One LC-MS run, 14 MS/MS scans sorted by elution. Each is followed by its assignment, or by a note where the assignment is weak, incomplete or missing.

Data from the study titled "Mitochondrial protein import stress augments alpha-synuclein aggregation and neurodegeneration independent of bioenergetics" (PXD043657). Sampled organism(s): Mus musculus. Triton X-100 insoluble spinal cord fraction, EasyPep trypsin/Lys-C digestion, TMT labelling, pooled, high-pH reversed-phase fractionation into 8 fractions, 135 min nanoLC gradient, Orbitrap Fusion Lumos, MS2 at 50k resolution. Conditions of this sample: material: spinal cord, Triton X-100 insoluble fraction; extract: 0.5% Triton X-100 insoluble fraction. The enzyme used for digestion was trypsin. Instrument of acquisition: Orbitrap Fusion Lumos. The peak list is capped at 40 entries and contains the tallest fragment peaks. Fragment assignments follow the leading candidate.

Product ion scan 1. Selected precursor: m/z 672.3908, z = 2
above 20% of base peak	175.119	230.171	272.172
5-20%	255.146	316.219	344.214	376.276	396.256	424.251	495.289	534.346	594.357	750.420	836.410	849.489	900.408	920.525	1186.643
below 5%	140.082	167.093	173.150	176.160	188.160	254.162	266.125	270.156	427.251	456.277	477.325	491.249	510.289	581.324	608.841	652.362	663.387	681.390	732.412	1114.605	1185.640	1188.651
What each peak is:
230.171	intact tag
376.276	y1
396.256	a1
424.251	b1
477.325	y2
495.289	b2
534.346	y3
594.357	b3
663.387	y4
681.390	b4
732.412	y5-H2O
750.420	y5
849.489	y6
920.525	y7
Match: (tmt)-H(cam)AVSEGTK(tmt)
P(correct): 90%
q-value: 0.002 | Order not shown by the fragments: none

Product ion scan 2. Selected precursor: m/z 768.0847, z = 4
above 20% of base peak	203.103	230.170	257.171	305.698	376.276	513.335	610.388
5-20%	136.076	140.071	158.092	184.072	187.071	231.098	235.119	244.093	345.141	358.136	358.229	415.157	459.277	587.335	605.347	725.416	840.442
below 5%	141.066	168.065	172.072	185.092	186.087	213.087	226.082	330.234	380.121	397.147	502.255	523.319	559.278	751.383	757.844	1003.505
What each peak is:
136.076	immonium Y
158.092	internal NA-CO
172.072	internal GGG
186.087	internal NA
187.071	internal GE
203.103	a2
213.087	b2-H2O
226.082	internal EN-H2O
230.170	intact tag
231.098	b2
235.119	internal PH
244.093	internal EN
257.171	y2(2+)
305.698	y3(2+)
345.141	b3
358.136	internal NAGD
376.276	y1
502.255	y6(2+)
513.335	y2
559.278	y7(2+)
610.388	y3
725.416	y4
757.844	y13-NH3(2+)
840.442	y5
1003.505	y6
Match: TENAGDQHGGGGGGGSGAAGGGGGENYDDPHK(tmt)
P(correct): 90%
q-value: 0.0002 | Order not shown by the fragments: T1-E2, A4-E25

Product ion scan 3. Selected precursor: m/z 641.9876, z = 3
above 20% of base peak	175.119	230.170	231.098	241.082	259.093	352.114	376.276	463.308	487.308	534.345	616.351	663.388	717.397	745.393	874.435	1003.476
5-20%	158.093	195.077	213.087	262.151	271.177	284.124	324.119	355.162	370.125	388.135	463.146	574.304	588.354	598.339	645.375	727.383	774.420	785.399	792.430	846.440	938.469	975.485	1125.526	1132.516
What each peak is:
230.170	intact tag
231.098	internal EE-CO
241.082	internal EE-H2O
259.093	internal EE
370.125	internal EEE-H2O
376.276	y1
388.135	internal EEE
463.308	y2
487.308	b2
534.345	y3
588.354	a3
598.339	b3-H2O
616.351	b3
645.375	y4-H2O
663.388	y4
717.397	a4
727.383	b4-H2O
745.393	b4
774.420	y5-H2O
792.430	y5
846.440	a5
874.435	b5
975.485	a6
1003.476	b6
1132.516	b7
Match: K(tmt)EEEEEEEEASK(tmt)
P(correct): 98%
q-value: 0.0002 | Order not shown by the fragments: K1-E2

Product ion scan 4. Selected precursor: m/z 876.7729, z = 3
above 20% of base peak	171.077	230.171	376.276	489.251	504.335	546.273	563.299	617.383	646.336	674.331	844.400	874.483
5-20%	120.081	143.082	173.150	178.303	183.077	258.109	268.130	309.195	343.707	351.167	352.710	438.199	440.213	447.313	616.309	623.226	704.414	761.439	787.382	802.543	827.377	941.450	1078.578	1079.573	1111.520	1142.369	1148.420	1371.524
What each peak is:
120.081	immonium F
143.082	internal P(ox)G-CO
171.077	internal P(ox)G
230.171	intact tag
258.109	internal P(ox)GS
268.130	internal P(ox)GP
309.195	y4(2+)
343.707	y5-H2O(2+)
352.710	y5(2+)
376.276	y1
438.199	internal P(ox)GPP(ox)G
440.213	internal PP(ox)GTA
447.313	y2
489.251	b3
504.335	y3
546.273	b4
617.383	y4
646.336	a5
674.331	b5
704.414	y5
761.439	y6
787.382	b6
827.377	b7-NH3
844.400	b7
874.483	y7
941.450	b8
1078.578	y9
1079.573	y9 iso1
1111.520	b10
Match: (tmt)-GSDGQP(ox)GPP(ox)GPP(ox)GTAGFP(ox)GSP(ox)GAK(tmt)
P(correct): 70%

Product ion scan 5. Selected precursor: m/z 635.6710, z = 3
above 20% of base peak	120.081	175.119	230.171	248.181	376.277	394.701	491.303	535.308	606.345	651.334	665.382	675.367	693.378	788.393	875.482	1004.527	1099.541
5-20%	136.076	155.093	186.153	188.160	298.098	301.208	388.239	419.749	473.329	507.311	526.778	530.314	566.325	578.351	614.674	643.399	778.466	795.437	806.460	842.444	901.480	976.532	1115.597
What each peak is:
120.081	immonium F
230.171	intact tag
298.098	internal HC(cam)
376.277	y1
388.239	b2
394.701	y4(2+)
491.303	y2
507.311	a3
535.308	b3
578.351	a4
606.345	b4
651.334	y3
665.382	a5
675.367	b5-H2O
693.378	b5
778.466	a6
788.393	y4
806.460	b6
875.482	b7
901.480	y5
976.532	a8
1004.527	b8
1099.541	y7
Match: (tmt)-GTFASLS(-h2o)ELHC(cam)DK(tmt)
P(correct): 70%
Runners-up: (tmt)-GTFASLSE(-h2o)LHC(cam)DK(tmt) 15%

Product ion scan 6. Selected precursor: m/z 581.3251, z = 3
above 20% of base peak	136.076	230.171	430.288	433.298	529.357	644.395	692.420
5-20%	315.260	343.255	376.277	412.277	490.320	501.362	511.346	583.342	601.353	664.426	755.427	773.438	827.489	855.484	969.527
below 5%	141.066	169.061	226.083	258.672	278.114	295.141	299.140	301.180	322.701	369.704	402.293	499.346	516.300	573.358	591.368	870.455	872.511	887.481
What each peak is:
136.076	immonium Y
141.066	internal T(-h2o)G
230.171	intact tag
278.114	internal YN
315.260	a1
322.701	y5(2+)
343.255	b1
376.277	y1
402.293	a2
412.277	b2-H2O
430.288	b2
433.298	y2
490.320	y3
501.362	a3
511.346	b3-H2O
529.357	b3
573.358	y4
644.395	y5
664.426	a4
692.420	b4
755.427	y6-H2O
773.438	y6
827.489	a5
855.484	b5
870.455	y7-NH3
887.481	y7
969.527	b6
Match: (tmt)-ISVYYNEAT(-h2o)GGK(tmt)
P(correct): 80%

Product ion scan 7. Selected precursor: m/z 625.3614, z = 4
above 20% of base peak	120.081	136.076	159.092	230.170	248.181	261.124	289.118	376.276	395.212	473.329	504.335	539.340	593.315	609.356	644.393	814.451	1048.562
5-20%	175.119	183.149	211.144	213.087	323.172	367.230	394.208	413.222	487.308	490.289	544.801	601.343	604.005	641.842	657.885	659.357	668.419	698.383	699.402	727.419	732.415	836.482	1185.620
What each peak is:
230.170	intact tag
367.230	b1
376.276	y1
487.308	y2-H2O
593.315	b8(2+)
609.356	b3
641.842	b9(2+)
644.393	y3-NH3
698.383	b10(2+)
836.482	b5
1048.562	b7
1185.620	b8
Match: (tmt)-HLEINPDHPIVETLRQ(deam)K(tmt)
P(correct): 50%
Runners-up: (tmt)-HLEINPDHPIVETLRQK(tmt) via the M+1 peak 40%

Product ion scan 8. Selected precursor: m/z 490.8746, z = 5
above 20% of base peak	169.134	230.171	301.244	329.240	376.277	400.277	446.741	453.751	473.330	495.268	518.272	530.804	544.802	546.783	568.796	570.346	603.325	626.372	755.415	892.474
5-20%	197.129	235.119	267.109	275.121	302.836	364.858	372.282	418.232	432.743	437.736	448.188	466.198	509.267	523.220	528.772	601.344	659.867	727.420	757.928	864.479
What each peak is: no ion series assigned
Match: no peptide assigned

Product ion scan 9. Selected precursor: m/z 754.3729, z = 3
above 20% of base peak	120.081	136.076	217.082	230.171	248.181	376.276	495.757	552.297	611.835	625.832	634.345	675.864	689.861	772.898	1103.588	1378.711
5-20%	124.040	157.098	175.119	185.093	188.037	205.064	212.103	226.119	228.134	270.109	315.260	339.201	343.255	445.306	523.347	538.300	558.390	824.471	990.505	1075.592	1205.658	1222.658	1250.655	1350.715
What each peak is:
120.081	immonium F
157.098	internal PS-CO
185.093	internal PS
205.064	internal GM(ox)
217.082	y2-H2O
226.119	internal QP
230.171	intact tag
495.757	b6(2+)
552.297	b7(2+)
625.832	b8(2+)
689.861	b9(2+)
772.898	b11-H2O(2+)
990.505	b6
1075.592	a7
1103.588	b7
1222.658	a8
1250.655	b8
1350.715	a9
1378.711	b9
Match: (tmt)-FRC(cam)PEALFQPSFLGM(ox)ES
P(correct): 45%
Runners-up: (tmt)-FRC(cam)PEALFQP(ox)SFLGMES 10%

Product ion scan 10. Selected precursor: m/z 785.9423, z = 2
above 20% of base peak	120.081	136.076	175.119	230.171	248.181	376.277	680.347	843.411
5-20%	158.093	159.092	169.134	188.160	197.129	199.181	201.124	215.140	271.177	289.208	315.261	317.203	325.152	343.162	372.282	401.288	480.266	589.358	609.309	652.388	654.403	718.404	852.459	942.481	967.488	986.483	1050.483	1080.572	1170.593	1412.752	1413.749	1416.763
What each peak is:
136.076	immonium Y
158.093	y1-NH3
175.119	y1
230.171	intact tag
271.177	y2-NH3
289.208	a1
317.203	b1
401.288	y3
480.266	b2
609.309	b3
680.347	b4
843.411	b5
942.481	b6
1170.593	b8
Match: (tmt)-SYEAYVLN(deam)IIR
P(correct): 98%
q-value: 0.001 | Order not shown by the fragments: L7-N8

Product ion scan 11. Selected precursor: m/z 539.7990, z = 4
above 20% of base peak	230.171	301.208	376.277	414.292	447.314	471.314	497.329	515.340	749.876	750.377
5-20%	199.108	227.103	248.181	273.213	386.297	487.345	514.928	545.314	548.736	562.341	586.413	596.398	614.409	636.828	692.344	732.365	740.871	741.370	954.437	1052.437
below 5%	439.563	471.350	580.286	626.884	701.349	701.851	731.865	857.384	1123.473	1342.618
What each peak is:
199.108	internal PE-CO
227.103	internal PE
230.171	intact tag
273.213	a1
301.208	b1
376.277	y1
386.297	a2
414.292	b2
447.314	y2
487.345	a3
497.329	b3-H2O
515.340	b3
586.413	a4
596.398	b4-H2O
614.409	b4
Match: (tmt)-ALTVPELTQQVFDAK(tmt) + a calcium ion in place of two protons (+37.947 Da) (site open)
P(correct): 40%

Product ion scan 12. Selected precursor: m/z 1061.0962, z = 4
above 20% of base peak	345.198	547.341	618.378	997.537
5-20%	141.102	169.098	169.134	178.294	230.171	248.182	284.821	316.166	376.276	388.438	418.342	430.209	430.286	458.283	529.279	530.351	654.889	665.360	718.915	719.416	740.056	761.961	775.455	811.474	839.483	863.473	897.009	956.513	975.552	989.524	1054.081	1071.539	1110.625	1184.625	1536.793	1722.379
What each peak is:
141.102	internal PA-CO
169.098	internal PA
230.171	intact tag
316.166	internal PAF
345.198	b1
376.276	y1
430.209	internal PAFN
430.286	a2
458.283	b2
529.279	internal PAFNV
547.341	y3
618.378	y4
654.889	b9(2+)
665.360	b16(3+)
718.915	b10(2+)
719.416	b10(2+) iso1
775.455	b11(2+)
839.483	b13(2+)
956.513	y8
997.537	b16(2+)
1054.081	b17(2+)
1071.539	y9
1110.625	b18(2+)
1184.625	y10
Match: (tmt)-DLPLYRHIAQLAGNSDLILPVPAFNVIN(deam)GGSHAGNK(tmt)
P(correct): 85%
Runners-up: (tmt)-DLPLYRHIAQLAGNSDLILPVPAFNVINGGSHAGNK(tmt) via the M+1 peak 5%
Order not shown by the fragments: P3-A9, A12-G13, N14-D16, L19-V26, G29-H32, G34-N35

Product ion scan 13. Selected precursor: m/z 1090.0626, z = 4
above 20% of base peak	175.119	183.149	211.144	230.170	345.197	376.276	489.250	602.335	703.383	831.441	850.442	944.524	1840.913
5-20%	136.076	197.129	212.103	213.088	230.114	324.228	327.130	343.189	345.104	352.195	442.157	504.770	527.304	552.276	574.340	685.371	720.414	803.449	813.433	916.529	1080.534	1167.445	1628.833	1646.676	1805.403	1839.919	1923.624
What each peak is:
136.076	immonium Y
175.119	y1
183.149	internal IP-CO
211.144	internal IP
212.103	internal PN
213.088	internal PD
230.114	internal TQ
230.170	intact tag
324.228	internal IPI
327.130	internal PND
345.104	internal NDD
345.197	b1
352.195	internal ITH
442.157	internal PNDD
489.250	b3
552.276	y4
574.340	a4
602.335	b4
685.371	b5-H2O
703.383	b5
803.449	a6
813.433	b6-H2O
831.441	b6
850.442	y7
916.529	a7
944.524	b7
1080.534	y9
1839.919	y16
1840.913	y16 iso1
Match: (tmt)-N(deam)GSITQIPILTM(ox)PNDDITHPIPDLTGYITEGQIYVDR
P(correct): 50%
Runners-up: (tmt)-N(deam)GSITQIP(ox)ILTMPNDDITHPIPDLTGYITEGQIYVDR 10%; (tmt)-N(deam)GSITQIPILTMP(ox)NDDITHPIPDLTGYITEGQIYVDR 10%; (tmt)-N(deam)GSITQIPILTMPNDDITHP(ox)IPDLTGYITEGQIYVDR 10%

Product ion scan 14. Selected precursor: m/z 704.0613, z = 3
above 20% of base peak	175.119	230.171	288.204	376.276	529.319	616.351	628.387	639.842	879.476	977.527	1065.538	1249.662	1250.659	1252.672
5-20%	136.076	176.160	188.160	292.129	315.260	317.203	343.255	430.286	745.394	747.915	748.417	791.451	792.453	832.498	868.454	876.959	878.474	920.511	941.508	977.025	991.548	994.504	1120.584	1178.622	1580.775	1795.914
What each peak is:
230.171	intact tag
317.203	b1
376.276	y1
430.286	b2
616.351	b4
745.394	b5
747.915	y11(2+)
748.417	y11(2+) iso1
832.498	y5
Match: (tmt)-SLADELALVDVLEDK(tmt) with a sodium ion in place of a proton (+21.982 Da); the site is not settled
P(correct): 90%